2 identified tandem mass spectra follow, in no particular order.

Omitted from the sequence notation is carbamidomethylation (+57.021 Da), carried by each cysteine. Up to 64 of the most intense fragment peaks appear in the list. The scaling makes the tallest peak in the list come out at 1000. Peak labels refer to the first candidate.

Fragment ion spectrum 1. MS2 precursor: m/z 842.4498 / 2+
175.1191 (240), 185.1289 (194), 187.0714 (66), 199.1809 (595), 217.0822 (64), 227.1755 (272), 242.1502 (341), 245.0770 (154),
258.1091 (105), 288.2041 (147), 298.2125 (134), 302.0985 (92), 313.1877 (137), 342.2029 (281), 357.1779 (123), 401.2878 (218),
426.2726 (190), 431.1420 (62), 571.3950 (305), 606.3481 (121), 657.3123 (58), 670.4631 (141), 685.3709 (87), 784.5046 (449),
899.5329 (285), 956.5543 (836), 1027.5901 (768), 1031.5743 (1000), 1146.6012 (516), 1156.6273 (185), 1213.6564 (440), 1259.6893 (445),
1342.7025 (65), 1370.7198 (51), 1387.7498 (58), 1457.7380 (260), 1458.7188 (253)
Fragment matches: y9+ at 956.5543; y10+ at 1027.5901; a2+ at 199.1809; y7+ at 784.5046; y12+ at 1213.6564; y5+ at 571.3950; y8+ at 899.5329; b3+ at 342.2029; b2+ at 227.1755; y14+ at 1457.7380; y1+ at 175.1191; y3+ at 401.2878; y11+ at 1156.6273; internal DQ(deam) at 245.0770; y2+ at 288.2041; y6+ at 670.4631; internal GQ(deam)A at 258.1091; internal DQ(deam)G at 302.0985; internal Q(deam)G at 187.0714; y13+ at 1342.7025; internal DQ(deam)-CO at 217.0822; internal DQ(deam)GQ(deam) at 431.1420; b6+ at 657.3123
What it could be: {"LLDQ(deam)GQ(deam)AGDNVGILLR": "secure"}
Mods: deamidation on Q4 and deamidation on Q6
Bonds covered: 13 of 15

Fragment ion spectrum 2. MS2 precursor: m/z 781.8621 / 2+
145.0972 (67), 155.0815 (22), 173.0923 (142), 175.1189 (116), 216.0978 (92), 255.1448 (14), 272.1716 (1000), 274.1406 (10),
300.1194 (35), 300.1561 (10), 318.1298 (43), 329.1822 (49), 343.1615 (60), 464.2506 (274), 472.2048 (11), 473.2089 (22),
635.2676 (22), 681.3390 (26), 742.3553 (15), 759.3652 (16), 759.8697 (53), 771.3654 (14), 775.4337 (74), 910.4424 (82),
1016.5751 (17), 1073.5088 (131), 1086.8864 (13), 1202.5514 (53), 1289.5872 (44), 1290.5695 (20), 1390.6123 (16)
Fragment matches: y2+ at 272.1716; b2+ at 173.0923; y8+ at 1073.5088; y1+ at 175.1189; y7+ at 910.4424; a2+ at 145.0972; b4-H2O+ at 343.1615; y9+ at 1202.5514; y10+ at 1289.5872; internal TSE at 318.1298; internal TSE-H2O at 300.1194; y5+ at 681.3390; b2-H2O+ at 155.0815; b6-H2O+ at 635.2676; y2-NH3+ at 255.1448; b5-H2O+ at 472.2048; b3+ at 274.1406
What it could be: {"TATSEYQTFFN(deam)PR": "secure"}
Mods: deamidation on N11
Bonds covered: 8 of 12

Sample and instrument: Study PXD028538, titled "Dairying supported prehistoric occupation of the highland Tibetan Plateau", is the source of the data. Conditions of this sample: extract: SP3 protein extraction, tryptic peptides. The enzyme used for digestion was trypsin. Note that the instrument was Q Exactive.